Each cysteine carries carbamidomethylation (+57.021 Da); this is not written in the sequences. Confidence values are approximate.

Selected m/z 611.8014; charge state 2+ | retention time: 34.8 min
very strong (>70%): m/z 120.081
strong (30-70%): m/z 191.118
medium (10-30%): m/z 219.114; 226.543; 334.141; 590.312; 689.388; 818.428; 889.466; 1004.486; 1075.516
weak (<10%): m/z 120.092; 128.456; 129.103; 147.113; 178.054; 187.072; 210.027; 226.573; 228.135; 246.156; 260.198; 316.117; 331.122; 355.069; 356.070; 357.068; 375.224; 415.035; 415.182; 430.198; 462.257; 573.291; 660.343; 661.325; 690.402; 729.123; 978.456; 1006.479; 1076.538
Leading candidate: FADAEVQSDIK, 0.99
Theoretical neutral mass: 1221.5877 Da
Precursor error: +0.4 ppm
Bond coverage: 9 of 10
From protein: Transcriptional coregulator SSA1 (FOMPIDRAFT_1021155, S8ET35)
Residues: 77-87
Residues whose order the peaks leave open: F1-A2
Peak annotations:
120.081: Imm-F
129.103: y1-H2O
147.113: y1
187.072: int. AD
191.118: a2
219.114: b2
228.135: int. VQ
260.198: y2
316.117: int. DAE
334.141: b3
375.224: y3
415.182: int. DAEV
430.198: int. VQSD
462.257: y4
573.291: y5-NH3
590.312: y5
689.388: y6
818.428: y7
889.466: y8
1004.486: y9

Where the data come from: Taxon: Fomitopsis pinicola. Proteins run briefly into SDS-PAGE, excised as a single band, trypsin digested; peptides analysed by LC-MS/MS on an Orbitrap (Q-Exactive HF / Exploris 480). Proteins were subjected to digestion with trypsin. Spectra were acquired on Orbitrap Exploris 480.